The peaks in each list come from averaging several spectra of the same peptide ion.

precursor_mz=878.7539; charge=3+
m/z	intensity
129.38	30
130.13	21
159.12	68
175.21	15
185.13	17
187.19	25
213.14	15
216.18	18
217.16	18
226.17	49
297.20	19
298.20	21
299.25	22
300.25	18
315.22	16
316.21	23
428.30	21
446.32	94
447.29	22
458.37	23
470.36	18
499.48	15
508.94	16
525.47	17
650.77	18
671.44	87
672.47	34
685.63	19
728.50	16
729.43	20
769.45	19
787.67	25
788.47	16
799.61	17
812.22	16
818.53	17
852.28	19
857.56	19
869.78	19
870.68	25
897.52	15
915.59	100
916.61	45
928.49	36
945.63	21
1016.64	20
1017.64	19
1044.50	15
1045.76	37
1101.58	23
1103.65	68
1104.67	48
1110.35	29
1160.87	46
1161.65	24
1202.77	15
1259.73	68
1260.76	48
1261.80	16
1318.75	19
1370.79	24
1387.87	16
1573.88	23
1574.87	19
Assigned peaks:
y3²⁺ +SDK 175.21
y4 +P 446.32
y6 +PK 671.44
y7 +F 818.53
y8 +P 915.59
y8²⁺ 458.37
y9 +T 1016.64
y9²⁺ 508.94
y10 +S 1103.65
y11 +V 1202.77
y12 +G 1259.73
y13 +Q 1387.87
y14 +W 1573.88
y14²⁺ 787.67
y14³⁺ 525.47
y15²⁺ +E 852.28
y18²⁺ +SNW 1045.76
y19²⁺ +E 1110.35
y20²⁺ +T 1160.87
b2 +VS 187.19
b3 +Q 315.22
y1-NH3 130.13
y4-H2O 428.30
y8-H2O 897.52
y13-NH3 1370.79
y13-H2O²⁺ 685.63
b3-H2O 297.20
b3-NH3 298.20
b7-NH3 729.43
b9-NH3 1044.50
Imm-W 159.12
y4 13C 447.29
y6 13C 672.47
y8 13C 916.61
y10 13C 1104.67
y12 13C 1260.76
y14 13C 1574.87
Top candidate: VSQTESNWEWQGVSTPFPKPSDK
Confidence in the match: near certain
Mods: none
Monoisotopic mass: 2633.2398 Da
Intensity explained: 69%
Bond coverage: 16 of 22
Order taken from the database: V1-S2, S6-W8, P18-K19, S21-K23

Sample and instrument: The sample originates from Zea mays. The method of fragmentation was HCD. The fragment scans are low resolution (about ±0.5 m/z).